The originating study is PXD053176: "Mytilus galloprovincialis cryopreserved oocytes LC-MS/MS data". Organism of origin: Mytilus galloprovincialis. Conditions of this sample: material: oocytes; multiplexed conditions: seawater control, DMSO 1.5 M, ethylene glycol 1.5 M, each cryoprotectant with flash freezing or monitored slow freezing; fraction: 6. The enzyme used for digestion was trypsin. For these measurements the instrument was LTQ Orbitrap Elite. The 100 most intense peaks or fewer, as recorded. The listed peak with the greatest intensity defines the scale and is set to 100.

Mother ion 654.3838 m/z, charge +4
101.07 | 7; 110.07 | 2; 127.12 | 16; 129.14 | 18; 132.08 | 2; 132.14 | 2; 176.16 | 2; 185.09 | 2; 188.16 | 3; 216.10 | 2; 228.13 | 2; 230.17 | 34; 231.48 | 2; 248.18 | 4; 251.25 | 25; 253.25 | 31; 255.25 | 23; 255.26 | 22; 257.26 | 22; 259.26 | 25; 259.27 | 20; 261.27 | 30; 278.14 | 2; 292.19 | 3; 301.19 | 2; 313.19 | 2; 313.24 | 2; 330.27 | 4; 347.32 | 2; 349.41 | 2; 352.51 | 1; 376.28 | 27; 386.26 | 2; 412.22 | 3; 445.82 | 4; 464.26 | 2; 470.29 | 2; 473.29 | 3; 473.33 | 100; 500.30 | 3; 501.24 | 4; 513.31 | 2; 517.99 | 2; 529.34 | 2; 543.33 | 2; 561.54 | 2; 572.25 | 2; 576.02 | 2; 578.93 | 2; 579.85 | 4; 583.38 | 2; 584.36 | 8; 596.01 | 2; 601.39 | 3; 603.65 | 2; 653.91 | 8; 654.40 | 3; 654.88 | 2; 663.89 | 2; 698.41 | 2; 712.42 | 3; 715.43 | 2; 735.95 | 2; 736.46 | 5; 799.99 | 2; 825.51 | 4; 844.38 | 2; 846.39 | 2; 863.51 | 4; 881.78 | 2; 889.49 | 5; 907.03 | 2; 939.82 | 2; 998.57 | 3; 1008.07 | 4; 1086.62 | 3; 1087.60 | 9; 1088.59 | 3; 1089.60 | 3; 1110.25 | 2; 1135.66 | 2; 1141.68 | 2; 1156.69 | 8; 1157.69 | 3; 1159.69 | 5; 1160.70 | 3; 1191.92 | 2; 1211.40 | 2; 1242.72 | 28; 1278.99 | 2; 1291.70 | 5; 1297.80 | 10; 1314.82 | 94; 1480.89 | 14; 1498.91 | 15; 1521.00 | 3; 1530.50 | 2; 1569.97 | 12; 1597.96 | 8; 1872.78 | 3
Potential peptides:
1. [TMT6plex]-RTELLK[TMT6plex]DPSVQSSNQPK[TMT6plex] (prob. 99%)
Modifications: a TMT 6/10/11-plex tag on the N-terminus, a TMT 6/10/11-plex tag on K6 and a TMT 6/10/11-plex tag on K17
Elemental formula: C105[13C]12H199N28[15N]3O35
Calculated mass: 2613.5058 Da
Backbone bonds with an ion: 9 of 16
Organism: Mytilus galloprovincialis
Ion assignments: y1 = 376.28, y2 = 473.33, y3 = 601.39, y4 = 715.43, y6 = 889.49, b7 = 1314.82, b9 = 1498.91, b9+++ = 500.30, b10 = 1597.96, b11++ = 863.51, b11+++ = 576.02, b12++ = 907.03, y3-H2O = 583.38, y3-NH3 = 584.36, y4-NH3 = 698.41, b2-NH3 = 470.29, b4-NH3 = 712.42, b5-NH3 = 825.51, b7-NH3 = 1297.80, b9-H2O = 1480.89, b14-H2O++ = 998.57, a10 = 1569.97, int(PS) = 185.09, int(QS) = 216.10, int(VQ) = 228.13, int(PSVQ) = 412.22, int(K[TMT6plex]D) = 473.29, immonium Q = 101.07, intact tag = 230.17, reporter = 127.12, reporter = 129.14